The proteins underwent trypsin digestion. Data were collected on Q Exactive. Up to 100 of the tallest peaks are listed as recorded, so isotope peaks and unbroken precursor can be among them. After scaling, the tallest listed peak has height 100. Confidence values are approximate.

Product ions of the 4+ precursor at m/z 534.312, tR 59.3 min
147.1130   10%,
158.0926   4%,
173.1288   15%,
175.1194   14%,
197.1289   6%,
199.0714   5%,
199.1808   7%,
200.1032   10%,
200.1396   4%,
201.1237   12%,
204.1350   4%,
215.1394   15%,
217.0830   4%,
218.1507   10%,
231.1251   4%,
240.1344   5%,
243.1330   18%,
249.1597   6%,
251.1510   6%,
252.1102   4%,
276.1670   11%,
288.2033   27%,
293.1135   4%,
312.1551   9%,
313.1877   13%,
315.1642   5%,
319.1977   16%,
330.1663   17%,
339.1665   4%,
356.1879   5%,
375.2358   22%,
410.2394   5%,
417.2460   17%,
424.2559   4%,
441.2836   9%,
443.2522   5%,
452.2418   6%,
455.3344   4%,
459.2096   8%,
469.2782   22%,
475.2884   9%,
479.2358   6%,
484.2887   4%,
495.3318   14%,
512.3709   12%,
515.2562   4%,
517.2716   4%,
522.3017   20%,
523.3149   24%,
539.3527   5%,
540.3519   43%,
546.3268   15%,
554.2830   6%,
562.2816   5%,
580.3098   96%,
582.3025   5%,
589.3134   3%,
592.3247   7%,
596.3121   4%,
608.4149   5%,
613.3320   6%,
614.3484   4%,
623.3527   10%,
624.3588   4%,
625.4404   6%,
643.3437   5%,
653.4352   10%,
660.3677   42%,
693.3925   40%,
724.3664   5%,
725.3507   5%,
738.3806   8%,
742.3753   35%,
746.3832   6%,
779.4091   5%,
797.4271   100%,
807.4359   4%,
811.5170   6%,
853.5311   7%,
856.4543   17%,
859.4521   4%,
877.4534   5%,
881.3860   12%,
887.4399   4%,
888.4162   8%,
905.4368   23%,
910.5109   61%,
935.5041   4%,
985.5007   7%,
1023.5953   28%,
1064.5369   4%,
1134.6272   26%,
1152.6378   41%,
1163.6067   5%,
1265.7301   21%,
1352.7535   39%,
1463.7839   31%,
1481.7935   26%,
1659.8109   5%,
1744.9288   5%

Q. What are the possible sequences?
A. VKAQLIESLEILHNAGVTAK (99%)

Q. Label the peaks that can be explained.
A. 797.4271 y8, 910.5109 y9, 540.3519 b5, 660.3677 y7, 1152.6378 y11, 1352.7535 y13, 1463.7839 y14-H2O, 1023.5953 y10, 1481.7935 y14, 1134.6272 y11-H2O, 1265.7301 y12, 243.1330 int. IE, 330.1663 int. IES, 319.1977 y3, 215.1394 int. IE-CO, 546.3268 y6, 313.1877 int. AQL, 201.1237 y2-NH3, 200.1032 int. AQ, 147.1130 y1, 218.1507 y2, 653.4352 b6, 441.2836 int. KAQL, 312.1551 int. IES-H2O, 475.2884 y5, 459.2096 int. ESLE, 625.4404 a6, 251.1510 int. LH, 779.4091 y8-H2O, 199.0714 int. ES-H2O, 443.2522 int. LIES, 643.3437 y7-NH3, 410.2394 b4-NH3, 217.0830 int. ES, 252.1102 int. HN, 200.1396 y2-H2O
Probable co-eluting peptide: KNQLEEYIYELR/3 at m/z 533.28, with 175.1194 y1, 288.2033 y2, 417.2460 y3, 484.2887 b4, 580.3098 y4, 613.3320 b5, 693.3925 y5, 742.3753 b6, 856.4543 y6, 905.4368 b7, 985.5007 y7